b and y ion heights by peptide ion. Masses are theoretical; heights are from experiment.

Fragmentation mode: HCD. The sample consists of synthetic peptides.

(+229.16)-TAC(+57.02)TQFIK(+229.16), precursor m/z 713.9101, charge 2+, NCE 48
331.218: 100 [b1]
376.276: 75 [y1]
402.255: 60 [b2]
489.360: 25 [y2]
562.286: 39 [b3]
636.428: 13 [y3]
663.333: 21 [b4]
791.392: 27 [b5]
865.534: 2 [y5]
938.460: 6 [b6]
1025.565: 1 [y6]

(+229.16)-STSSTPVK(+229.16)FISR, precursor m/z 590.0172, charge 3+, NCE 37
175.119: 100 [y1]
317.202: 20 [b1]
505.282: 20 [b3]
538.345: 60 [y7²⁺]
592.314: 40 [b4]
623.874: 100 [b8²⁺]
675.901: 40 [y10²⁺]
693.362: 80 [b5]
697.408: 80 [b9²⁺]
726.425: 40 [y11²⁺]
753.950: 40 [b10²⁺]
797.466: 80 [b11²⁺]
1075.682: 40 [y7]

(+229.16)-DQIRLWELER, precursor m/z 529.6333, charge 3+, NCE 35
175.119: 100 [y1]
304.162: 6 [y2]
345.197: 42 [b1]
371.724: 29 [b4²⁺]
417.246: 28 [y3]
423.229: 1 [y6²⁺]
428.266: 5 [b5²⁺]
473.256: 38 [b2]
501.280: 3 [y7²⁺]
521.306: 10 [b6²⁺]
546.288: 25 [y4]
557.822: 3 [y8²⁺]
585.827: 53 [b7²⁺]
586.340: 76 [b3]
621.851: 31 [y9²⁺]
642.369: 20 [b8²⁺]
706.890: 31 [b9²⁺]
732.367: 24 [y5]
845.452: 17 [y6]

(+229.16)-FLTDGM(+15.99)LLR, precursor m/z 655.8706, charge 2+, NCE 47
175.119: 100 [y1]
288.203: 15 [y2]
377.239: 71 [b1]
401.287: 15 [y3]
490.323: 32 [b2]
591.370: 16 [b3]
605.344: 2 [y5]
706.397: 57 [b4]
763.419: 75 [b5]
910.454: 3 [b6]